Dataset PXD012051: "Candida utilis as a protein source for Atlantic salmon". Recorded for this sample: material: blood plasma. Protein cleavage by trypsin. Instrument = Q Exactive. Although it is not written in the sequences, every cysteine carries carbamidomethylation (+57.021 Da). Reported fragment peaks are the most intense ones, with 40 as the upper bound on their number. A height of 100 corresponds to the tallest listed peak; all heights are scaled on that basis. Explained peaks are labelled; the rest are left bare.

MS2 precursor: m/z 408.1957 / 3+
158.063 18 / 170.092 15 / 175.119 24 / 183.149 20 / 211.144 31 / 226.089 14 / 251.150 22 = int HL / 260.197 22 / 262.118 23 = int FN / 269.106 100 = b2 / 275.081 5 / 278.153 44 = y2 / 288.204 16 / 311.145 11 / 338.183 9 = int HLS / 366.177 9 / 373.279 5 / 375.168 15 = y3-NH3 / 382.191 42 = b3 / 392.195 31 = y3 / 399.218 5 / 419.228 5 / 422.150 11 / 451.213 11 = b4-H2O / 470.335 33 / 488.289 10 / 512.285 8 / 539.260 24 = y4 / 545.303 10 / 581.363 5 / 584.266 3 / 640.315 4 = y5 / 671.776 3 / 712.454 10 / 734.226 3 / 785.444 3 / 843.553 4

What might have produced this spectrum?
1) MHLSNTFNMK (99%)

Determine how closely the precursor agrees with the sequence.
A theoretical m/z of 408.1951 puts the error at +1.5 ppm.

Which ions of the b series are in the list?
b2 and b3.

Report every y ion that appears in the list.
y2, y3, y4 and y5.